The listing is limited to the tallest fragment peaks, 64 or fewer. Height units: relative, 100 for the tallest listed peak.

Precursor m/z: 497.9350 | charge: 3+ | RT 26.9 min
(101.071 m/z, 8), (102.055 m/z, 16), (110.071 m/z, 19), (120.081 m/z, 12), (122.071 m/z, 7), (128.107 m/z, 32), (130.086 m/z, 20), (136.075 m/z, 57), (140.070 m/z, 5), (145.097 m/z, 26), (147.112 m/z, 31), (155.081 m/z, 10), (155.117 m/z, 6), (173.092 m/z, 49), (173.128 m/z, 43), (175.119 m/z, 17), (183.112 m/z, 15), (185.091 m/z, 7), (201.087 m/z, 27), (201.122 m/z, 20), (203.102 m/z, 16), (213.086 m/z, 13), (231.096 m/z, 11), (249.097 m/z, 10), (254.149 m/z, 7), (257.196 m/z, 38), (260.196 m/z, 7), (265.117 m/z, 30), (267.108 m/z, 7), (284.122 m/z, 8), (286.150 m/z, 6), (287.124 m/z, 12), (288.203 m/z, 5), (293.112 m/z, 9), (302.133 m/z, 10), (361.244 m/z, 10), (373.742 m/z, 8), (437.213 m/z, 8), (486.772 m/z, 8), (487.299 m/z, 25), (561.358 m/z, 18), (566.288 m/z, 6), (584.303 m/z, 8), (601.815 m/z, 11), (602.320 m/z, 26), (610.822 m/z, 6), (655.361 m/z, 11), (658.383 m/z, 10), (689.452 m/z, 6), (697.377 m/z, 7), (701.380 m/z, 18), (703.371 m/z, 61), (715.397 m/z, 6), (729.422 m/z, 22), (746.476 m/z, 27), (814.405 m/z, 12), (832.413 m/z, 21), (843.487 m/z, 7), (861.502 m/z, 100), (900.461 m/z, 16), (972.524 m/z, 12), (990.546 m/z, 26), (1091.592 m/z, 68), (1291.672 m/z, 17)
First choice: VTAETEN(+0.98)GKTVTIK
Estimated confidence: very high, 99%
Molecular formula: C63H110N16O25; Calculated mass: 1490.7828 Da; Precursor error: +0.2 ppm; Backbone bonds with an ion: 11 of 13; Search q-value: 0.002; Protein: Myosin-6 (Myh6, Q02566); Protein's organism: Mus musculus; Stretches of unproven order: V1-T2, T10-V11
Fragment annotation: y8 at 861.502, y10 at 1091.592, internal TA at 173.092, a2 at 173.128, y1 at 147.112, internal AE at 201.087, y7 at 746.476, y9 at 990.546, internal TA-CO at 145.097, b2 at 201.122, y1-NH3 at 130.086, y5 at 561.358, y12 at 1291.672, imm(E) at 102.055, internal ET-CO at 203.102, b2-H2O at 183.112, internal ET-H2O at 213.086, internal ET at 231.096, y11-H2O²⁺ at 601.815, internal TAE at 302.133, internal TA-H2O at 155.081, y3 at 361.244, y7²⁺ at 373.742, y9-H2O²⁺ at 486.772, internal TAE-H2O at 284.122, y8-H2O at 843.487, y2 at 260.196, b3-H2O at 254.149, y6 at 689.452, y11²⁺ at 610.822

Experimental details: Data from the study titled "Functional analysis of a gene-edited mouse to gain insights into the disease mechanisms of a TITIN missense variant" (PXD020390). The analysed material came from Mus musculus. Sample details: material: heart. The proteins were cleaved with trypsin. Instrument = Q Exactive.